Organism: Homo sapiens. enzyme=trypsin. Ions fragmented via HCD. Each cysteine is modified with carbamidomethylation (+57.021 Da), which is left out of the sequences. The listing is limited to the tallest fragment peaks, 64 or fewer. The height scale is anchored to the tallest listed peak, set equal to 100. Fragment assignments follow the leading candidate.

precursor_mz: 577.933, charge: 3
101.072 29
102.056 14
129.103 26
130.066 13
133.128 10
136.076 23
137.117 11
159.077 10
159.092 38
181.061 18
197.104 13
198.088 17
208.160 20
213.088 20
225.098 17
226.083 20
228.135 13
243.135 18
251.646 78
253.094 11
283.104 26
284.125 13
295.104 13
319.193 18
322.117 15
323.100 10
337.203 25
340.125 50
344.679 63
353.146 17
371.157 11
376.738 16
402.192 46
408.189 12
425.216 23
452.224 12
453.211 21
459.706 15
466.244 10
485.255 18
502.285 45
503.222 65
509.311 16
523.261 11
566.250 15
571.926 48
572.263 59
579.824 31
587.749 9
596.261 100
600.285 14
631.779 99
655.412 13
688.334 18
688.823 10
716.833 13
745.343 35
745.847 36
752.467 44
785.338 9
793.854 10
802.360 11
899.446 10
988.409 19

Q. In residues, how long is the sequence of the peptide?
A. Residue count: 17.

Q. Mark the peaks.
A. y5 = 502.285, y5^2 = 251.646, y7^2 = 344.679, y8^2 = 402.192, y9^2 = 459.706, y10^2 = 503.222, y11^2 = 596.261, y12^2 = 631.779, y14^2 = 716.833, y15^2 = 745.343, y16^2 = 802.360, y5-NH3 = 485.255, y5-NH3^2 = 243.135, y6-NH3 = 600.285, y10-NH3 = 988.409, y11-NH3^2 = 587.749, y16-NH3^2 = 793.854, b2-H2O = 225.098, b2-NH3 = 226.083, b3-NH3 = 283.104, b4-NH3 = 340.125, b5-H2O = 452.224, b5-NH3 = 453.211, b6-H2O = 523.261, a1 = 101.072, p-H2O^3 = 571.926, p-NH3^3 = 572.263, internal-GGL = 228.135, Imm-W = 159.092, y15^2 13C = 745.847

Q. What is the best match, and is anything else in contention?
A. QNGGLAWSDDADGGRGR
Assignment confidence: almost certain